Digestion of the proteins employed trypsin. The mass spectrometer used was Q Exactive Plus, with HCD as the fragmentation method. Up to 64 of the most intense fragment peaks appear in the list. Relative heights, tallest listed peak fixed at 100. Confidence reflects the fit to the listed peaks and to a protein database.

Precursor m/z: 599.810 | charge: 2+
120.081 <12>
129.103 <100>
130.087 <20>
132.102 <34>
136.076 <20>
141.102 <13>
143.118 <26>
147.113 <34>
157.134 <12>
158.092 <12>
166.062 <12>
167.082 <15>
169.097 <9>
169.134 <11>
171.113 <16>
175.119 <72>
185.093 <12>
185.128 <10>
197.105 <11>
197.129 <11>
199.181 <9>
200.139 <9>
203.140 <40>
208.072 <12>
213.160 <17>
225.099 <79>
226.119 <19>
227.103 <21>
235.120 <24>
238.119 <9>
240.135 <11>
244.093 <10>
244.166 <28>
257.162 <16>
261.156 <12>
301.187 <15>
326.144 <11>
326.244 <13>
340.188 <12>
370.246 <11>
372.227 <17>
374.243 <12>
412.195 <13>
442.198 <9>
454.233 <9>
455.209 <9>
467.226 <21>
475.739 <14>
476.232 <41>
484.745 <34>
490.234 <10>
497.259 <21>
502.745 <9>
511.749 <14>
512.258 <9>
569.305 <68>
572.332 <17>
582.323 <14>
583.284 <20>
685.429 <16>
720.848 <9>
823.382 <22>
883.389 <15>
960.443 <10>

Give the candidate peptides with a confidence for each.
SHTKEENGLAL
P(correct): 99%
Alternatives: none found

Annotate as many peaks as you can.
225.10 → b2+
203.14 → y2+
132.10 → y1+
583.28 → b5+
883.39 → b8+
197.11 → a2+
326.14 → b3+
185.13 → y2-H2O+
490.23 → b9-NH3++
442.20 → b8++
454.23 → b4+

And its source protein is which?
Urokinase-type plasminogen activator (PLAU, P00749), residues 421 to 431.

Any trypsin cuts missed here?
1, located after K4.

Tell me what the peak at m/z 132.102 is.
The annotation at m/z 132.102 is y1+, which stands for the last residue (L), charge 1+.